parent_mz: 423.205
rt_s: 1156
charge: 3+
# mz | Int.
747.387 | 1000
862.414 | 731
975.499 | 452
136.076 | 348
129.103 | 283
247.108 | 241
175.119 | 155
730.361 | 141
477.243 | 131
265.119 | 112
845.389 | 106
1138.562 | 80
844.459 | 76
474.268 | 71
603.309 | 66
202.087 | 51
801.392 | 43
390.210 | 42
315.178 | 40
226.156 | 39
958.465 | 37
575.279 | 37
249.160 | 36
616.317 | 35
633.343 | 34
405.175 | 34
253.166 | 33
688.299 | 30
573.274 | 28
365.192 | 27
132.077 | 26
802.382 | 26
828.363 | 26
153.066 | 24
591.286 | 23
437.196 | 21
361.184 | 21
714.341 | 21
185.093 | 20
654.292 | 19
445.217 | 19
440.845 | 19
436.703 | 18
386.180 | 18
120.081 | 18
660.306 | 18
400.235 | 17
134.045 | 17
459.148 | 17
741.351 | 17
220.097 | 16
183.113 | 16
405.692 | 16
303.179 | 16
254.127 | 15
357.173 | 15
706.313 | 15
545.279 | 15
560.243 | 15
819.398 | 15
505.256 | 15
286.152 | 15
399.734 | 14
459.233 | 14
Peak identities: {"136.076": "immonium Y", "175.119": "y1", "265.119": "a2", "286.152": "y2-NH3", "303.179": "y2", "365.192": "y6-H2O++", "386.180": "int(DNR)", "390.210": "y3", "445.217": "int(NRSS)", "459.233": "y4-H2O", "477.243": "y4", "616.317": "y5-NH3", "633.343": "y5", "730.361": "y6-NH3", "747.387": "y6", "845.389": "y7-NH3", "862.414": "y7", "958.465": "y8-NH3", "975.499": "y8", "1138.562": "y9"}
Call: EYIDNRSSQR, probability 99%
Molecular formula: C51H82N18O20; Theoretical neutral mass: 1266.5953 Da; Share of listed intensity explained: 68%; Backbone bonds with an ion: 9 of 9; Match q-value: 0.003; Protein match: B-cell linker protein (BLNK, Q8WV28); Protein positions: 118-127; Organism: Homo sapiens; Measured neutral mass: 1266.593 Da; Order taken from the database: none

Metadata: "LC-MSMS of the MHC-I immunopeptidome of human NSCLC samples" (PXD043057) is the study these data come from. Taxon: Homo sapiens. Recorded for this sample: material: lung tumor tissue; clinical group: non-small cell lung carcinoma; extract: MHC class I immunoprecipitation (W6/32), eluted peptides. These peptides were analyzed without prior protease digestion. Spectrometer: orbitrap.